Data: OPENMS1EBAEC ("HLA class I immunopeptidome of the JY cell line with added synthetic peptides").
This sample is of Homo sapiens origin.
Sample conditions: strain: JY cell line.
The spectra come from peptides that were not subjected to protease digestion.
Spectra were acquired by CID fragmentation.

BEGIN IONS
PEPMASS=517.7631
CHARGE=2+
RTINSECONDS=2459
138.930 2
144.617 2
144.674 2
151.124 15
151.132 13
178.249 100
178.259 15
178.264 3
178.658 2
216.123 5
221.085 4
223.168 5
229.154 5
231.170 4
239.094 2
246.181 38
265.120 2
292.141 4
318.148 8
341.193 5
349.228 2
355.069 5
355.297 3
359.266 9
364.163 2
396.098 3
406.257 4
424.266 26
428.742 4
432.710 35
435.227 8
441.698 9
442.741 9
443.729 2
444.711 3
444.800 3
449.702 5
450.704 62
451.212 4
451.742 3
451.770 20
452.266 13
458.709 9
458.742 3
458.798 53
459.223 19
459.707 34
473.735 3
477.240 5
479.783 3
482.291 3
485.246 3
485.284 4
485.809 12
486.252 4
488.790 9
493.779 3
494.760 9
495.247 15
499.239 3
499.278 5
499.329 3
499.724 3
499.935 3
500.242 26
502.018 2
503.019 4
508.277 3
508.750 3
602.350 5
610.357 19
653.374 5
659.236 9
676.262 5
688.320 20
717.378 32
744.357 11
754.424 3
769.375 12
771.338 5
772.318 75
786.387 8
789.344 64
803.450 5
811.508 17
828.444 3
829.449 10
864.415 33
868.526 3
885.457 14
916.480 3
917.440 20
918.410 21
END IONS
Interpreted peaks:
229.154 → y2-NH3
246.181 → y2
318.148 → b3
359.266 → y3
432.710 → y7²⁺
459.223 → b8²⁺
602.350 → y5
659.236 → b6-NH3
676.262 → b6
717.378 → y6
771.338 → b7-H2O
772.318 → b7-NH3
789.344 → b7
864.415 → y7
917.440 → b8
Sequences that fit:
- GLM[Oxidation]DNEIKV: confident
Modifications: oxidation on M3
Elemental formula: C43H75N11O16S
Calculated mass: 1033.5114 Da
Precursor error: +0.2 ppm
Intensity explained: 32%
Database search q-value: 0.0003
Species: Homo sapiens
Measured neutral mass: 1033.512 Da